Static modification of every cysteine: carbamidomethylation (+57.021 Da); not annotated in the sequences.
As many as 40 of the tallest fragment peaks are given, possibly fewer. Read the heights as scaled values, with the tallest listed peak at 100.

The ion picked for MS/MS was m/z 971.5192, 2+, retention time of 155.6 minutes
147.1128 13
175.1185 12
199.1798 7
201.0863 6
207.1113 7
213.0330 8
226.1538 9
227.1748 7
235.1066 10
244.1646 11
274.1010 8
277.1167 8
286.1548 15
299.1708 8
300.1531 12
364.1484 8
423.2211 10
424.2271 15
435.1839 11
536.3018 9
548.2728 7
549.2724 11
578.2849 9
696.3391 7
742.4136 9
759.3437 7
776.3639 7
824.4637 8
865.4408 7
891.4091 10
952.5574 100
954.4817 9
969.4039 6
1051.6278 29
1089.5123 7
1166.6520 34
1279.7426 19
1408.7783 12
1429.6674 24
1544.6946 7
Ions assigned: {"147.11": "y1", "244.16": "y2", "742.41": "y7", "952.56": "y9", "1051.63": "y10", "1166.65": "y11", "1279.74": "y12", "1408.78": "y13", "300.15": "b3", "891.41": "b8", "226.15": "y2-H2O", "207.11": "int(SF-CO)", "235.11": "int(SF)", "274.10": "int(GES)", "277.12": "int(FE)", "364.15": "int(ESF)"}
Proposed peptides:
- IGESFEIDVPISGRPTPK | 99%
Molecular formula: C87H140N22O28
Mass error: +1.6 ppm
Share of listed intensity explained: 57%
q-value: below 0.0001
Species: Danio rerio
Measured neutral mass: 1941.024 Da

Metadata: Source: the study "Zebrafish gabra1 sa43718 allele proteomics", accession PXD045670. The specimen is from Danio rerio. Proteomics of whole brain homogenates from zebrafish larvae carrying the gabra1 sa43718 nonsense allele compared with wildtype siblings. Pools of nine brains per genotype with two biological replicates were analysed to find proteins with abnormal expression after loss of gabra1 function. The sample: material: whole brain homogenate. Cleaved with trypsin. Instrument | Q Exactive.